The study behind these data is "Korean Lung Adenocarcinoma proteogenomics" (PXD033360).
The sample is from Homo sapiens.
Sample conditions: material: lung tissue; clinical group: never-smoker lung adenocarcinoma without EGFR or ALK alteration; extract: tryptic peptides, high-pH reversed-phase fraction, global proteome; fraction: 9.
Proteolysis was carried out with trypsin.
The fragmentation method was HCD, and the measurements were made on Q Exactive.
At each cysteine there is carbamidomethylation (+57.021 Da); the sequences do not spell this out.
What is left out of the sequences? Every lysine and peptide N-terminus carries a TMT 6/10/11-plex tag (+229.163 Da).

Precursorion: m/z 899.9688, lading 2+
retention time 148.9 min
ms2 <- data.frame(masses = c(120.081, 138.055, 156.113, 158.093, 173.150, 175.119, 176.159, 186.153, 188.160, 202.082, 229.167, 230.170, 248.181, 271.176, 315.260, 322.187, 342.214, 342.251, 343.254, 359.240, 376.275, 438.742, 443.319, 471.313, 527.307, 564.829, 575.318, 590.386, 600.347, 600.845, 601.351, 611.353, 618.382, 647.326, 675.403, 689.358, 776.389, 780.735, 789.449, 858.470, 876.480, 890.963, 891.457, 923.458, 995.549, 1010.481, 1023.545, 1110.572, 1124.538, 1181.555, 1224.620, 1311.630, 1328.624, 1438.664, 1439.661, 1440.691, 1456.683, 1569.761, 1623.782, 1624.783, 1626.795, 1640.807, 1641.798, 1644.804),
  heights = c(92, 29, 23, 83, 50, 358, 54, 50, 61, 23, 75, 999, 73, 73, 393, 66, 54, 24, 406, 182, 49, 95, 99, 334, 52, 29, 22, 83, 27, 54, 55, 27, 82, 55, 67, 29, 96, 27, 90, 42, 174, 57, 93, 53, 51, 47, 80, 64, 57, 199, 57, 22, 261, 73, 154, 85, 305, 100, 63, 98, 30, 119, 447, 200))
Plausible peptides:
1) IQFGNSFSNSEALR - 99%
Intensity explained: 73%; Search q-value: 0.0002; From protein: Calcitonin gene-related peptide type 1 receptor (CALCRL, Q16602); Location: 404-417; Order not shown by the fragments: S10-E11, A12-L13
Interpreted peaks: 120.08 is immonium F, 158.09 is y1-NH3+, 175.12 is y1+, 202.08 is internal NS, 230.17 is tag ion, 271.18 is y2-NH3+, 315.26 is a1+, 342.21 is y3-NH3+, 343.25 is b1+, 359.24 is y3+, 443.32 is a2+, 471.31 is b2+, 575.32 is y5+, 590.39 is a3+, 601.35 is b3-NH3+, 618.38 is b3+, 675.40 is b4+, 689.36 is y6+, 776.39 is y7+, 789.45 is b5+, 858.47 is b6-H2O+, 876.48 is b6+, 890.96 is p-H2O++, 891.46 is p-NH3++, 923.46 is y8+, 995.55 is a7+, 1010.48 is y9+, 1023.55 is b7+, 1110.57 is b8+, 1124.54 is y10+, 1181.56 is y11+, 1224.62 is b9+, 1328.62 is y12+, 1438.66 is y13-H2O+, 1439.66 is y13-NH3+, 1440.69 is b11+, 1456.68 is y13+